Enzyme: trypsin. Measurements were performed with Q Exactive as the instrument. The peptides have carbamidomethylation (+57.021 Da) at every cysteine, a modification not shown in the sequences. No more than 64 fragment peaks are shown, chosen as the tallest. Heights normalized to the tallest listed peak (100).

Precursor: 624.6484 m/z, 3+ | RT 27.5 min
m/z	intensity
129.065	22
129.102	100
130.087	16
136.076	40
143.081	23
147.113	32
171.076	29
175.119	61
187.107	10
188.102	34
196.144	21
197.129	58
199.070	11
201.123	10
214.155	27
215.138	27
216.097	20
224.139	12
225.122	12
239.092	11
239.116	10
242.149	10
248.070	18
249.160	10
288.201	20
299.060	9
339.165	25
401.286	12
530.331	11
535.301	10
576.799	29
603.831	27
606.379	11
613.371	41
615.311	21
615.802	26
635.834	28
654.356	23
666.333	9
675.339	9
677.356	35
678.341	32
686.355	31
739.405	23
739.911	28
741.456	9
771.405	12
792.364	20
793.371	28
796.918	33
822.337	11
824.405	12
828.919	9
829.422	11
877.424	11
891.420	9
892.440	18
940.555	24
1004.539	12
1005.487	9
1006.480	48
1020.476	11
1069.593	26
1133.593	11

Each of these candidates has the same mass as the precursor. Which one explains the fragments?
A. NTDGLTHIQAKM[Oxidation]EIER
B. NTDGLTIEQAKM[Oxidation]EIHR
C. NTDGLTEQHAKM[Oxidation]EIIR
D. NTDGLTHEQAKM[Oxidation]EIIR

D (NTDGLTHEQAKM[Oxidation]EIIR). Matched b and y ions: 8 for A, 7 for B, 10 for C and 12 for D.

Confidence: confident, 99%
Interpreted peaks:
y1 175.119
y2 288.201
y3 401.286
y4 530.331
y5 677.356
y8 1004.539
y9 1133.593
y10^2 635.834
y11^2 686.355
y13^2 771.405
y14^2 828.919
b2 216.097
y6-64 741.456
y8-64 940.555
y9-64 1069.593
y10-64^2 603.831
y11-64^2 654.356
y13-64^2 739.405
y14-64^2 796.918
b2-17 199.070
a2 188.102
y13-64^2 isotope 739.911
y14^2 isotope 829.422